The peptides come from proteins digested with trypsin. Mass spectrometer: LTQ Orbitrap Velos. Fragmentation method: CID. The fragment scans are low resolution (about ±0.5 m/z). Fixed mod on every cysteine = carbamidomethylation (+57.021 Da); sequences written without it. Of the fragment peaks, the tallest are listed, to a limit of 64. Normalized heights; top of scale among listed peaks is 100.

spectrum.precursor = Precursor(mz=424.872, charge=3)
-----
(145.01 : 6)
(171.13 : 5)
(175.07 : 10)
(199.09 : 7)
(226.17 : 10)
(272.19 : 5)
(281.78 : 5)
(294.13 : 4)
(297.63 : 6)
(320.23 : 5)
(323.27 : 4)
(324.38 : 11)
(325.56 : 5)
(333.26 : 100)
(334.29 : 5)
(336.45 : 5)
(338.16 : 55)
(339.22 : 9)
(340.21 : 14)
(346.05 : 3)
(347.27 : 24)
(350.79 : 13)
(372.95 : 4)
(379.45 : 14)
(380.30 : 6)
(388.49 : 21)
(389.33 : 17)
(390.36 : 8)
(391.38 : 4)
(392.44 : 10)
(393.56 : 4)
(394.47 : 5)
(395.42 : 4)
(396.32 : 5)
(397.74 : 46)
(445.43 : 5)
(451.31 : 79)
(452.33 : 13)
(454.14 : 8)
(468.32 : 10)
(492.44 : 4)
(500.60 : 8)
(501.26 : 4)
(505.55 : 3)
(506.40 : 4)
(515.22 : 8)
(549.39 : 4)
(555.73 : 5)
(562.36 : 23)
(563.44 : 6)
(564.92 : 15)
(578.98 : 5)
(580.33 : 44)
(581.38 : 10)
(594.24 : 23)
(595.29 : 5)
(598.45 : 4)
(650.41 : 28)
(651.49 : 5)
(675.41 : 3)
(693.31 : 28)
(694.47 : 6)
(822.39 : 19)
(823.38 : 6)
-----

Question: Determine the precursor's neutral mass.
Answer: With 1.00728 as the proton mass, (m/z − 1.00728) × 3 = 1271.594 Da.

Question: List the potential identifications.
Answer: YMIGEVQYGGR
Estimated confidence: high

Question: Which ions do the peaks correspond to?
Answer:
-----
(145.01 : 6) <none>
(171.13 : 5) <none>
(175.07 : 10) <y1>
(199.09 : 7) <none>
(226.17 : 10) <none>
(272.19 : 5) <none>
(281.78 : 5) <none>
(294.13 : 4) <none>
(297.63 : 6) <b5²⁺>
(320.23 : 5) <none>
(323.27 : 4) <none>
(324.38 : 11) <none>
(325.56 : 5) <none>
(333.26 : 100) <none>
(334.29 : 5) <none>
(336.45 : 5) <none>
(338.16 : 55) <b6-H2O²⁺>
(339.22 : 9) <none>
(340.21 : 14) <y6²⁺>
(346.05 : 3) <none>
(347.27 : 24) <b6²⁺>
(350.79 : 13) <none>
(372.95 : 4) <none>
(379.45 : 14) <none>
(380.30 : 6) <none>
(388.49 : 21) <none>
(389.33 : 17) <none>
(390.36 : 8) <none>
(391.38 : 4) <none>
(392.44 : 10) <none>
(393.56 : 4) <none>
(394.47 : 5) <none>
(395.42 : 4) <none>
(396.32 : 5) <none>
(397.74 : 46) <none>
(445.43 : 5) <none>
(451.31 : 79) <none>
(452.33 : 13) <none>
(454.14 : 8) <none>
(468.32 : 10) <none>
(492.44 : 4) <none>
(500.60 : 8) <none>
(501.26 : 4) <none>
(505.55 : 3) <none>
(506.40 : 4) <none>
(515.22 : 8) <none>
(549.39 : 4) <none>
(555.73 : 5) <none>
(562.36 : 23) <none>
(563.44 : 6) <none>
(564.92 : 15) <none>
(578.98 : 5) <none>
(580.33 : 44) <y5>
(581.38 : 10) <y5 isotope>
(594.24 : 23) <b5>
(595.29 : 5) <b5 isotope>
(598.45 : 4) <none>
(650.41 : 28) <none>
(651.49 : 5) <none>
(675.41 : 3) <none>
(693.31 : 28) <b6>
(694.47 : 6) <b6 isotope>
(822.39 : 19) <none>
(823.38 : 6) <none>
-----

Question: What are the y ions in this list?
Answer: y1, y5 and y6.

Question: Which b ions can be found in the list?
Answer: b5 and b6.

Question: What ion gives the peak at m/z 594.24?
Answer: The m/z 594.24 peak is b5, meaning the first 5 residues (YMIGE), charge 1+.

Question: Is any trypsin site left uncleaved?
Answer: Missed cleavages: none.